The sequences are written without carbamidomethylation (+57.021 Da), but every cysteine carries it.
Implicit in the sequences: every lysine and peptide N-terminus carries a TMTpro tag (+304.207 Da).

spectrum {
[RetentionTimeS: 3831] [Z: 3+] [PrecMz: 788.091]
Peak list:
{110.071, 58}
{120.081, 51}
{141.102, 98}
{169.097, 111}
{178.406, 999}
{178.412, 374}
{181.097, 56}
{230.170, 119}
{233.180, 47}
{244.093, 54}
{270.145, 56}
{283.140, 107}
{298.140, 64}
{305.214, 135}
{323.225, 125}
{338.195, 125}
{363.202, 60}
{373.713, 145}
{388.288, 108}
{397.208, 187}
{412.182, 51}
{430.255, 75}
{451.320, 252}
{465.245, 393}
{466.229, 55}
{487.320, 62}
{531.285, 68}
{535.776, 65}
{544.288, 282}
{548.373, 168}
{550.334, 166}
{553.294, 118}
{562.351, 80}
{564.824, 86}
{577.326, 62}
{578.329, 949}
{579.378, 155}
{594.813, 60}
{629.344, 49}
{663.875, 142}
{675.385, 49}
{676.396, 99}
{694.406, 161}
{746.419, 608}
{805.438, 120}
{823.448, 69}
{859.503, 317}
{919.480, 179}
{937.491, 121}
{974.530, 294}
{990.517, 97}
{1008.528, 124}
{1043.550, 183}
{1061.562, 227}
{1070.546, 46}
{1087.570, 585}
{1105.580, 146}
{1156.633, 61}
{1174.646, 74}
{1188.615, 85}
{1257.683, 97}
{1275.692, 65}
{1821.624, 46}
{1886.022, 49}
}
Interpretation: CIPALDSLT(-h2o)PANEDQK
ID confidence: 75%
Other possibilities: another sequence or form (prob. 25%)
Marked peaks:
* 141.102 = internal-PA-28
* 169.097 = internal-PA
* 181.097 = internal-T(-h2o)P
* 244.093 = internal-NE
* 283.140 = internal-PAN
* 305.214 = intact tag
* 397.208 = internal-PALD
* 412.182 = internal-PANE
* 451.320 = y1
* 465.245 = b1
* 544.288 = y7-18^2+
* 550.334 = a2
* 553.294 = y7^2+
* 562.351 = y2-17
* 578.329 = b2
* 579.378 = y2
* 594.813 = y8^2+
* 675.385 = b3
* 676.396 = y3-18
* 694.406 = y3
* 746.419 = b4
* 805.438 = y4-18
* 823.448 = y4
* 859.503 = b5
* 919.480 = y5-18
* 937.491 = y5
* 974.530 = b6
* 990.517 = y6-18
* 1008.528 = y6
* 1043.550 = b7-18
* 1061.562 = b7
* 1087.570 = y7-18
* 1105.580 = y7
* 1156.633 = b8-18
* 1174.646 = b8
* 1188.615 = y8
* 1257.683 = b9

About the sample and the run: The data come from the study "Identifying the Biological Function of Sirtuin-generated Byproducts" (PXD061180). Origin (species): Homo sapiens. Conditions of this sample: strain: HCT116; material: cell lysate; extract: soluble fraction after 48-58 °C heat gradient; multiplexed treatments: water control, O-acetyl-ADP-ribose, ADP-ribose, nicotinamide, NAD, AMP (1 mM each). Digestion enzyme: trypsin. Mass spectrometer: Orbitrap Fusion Lumos. Fragmentation method: HCD.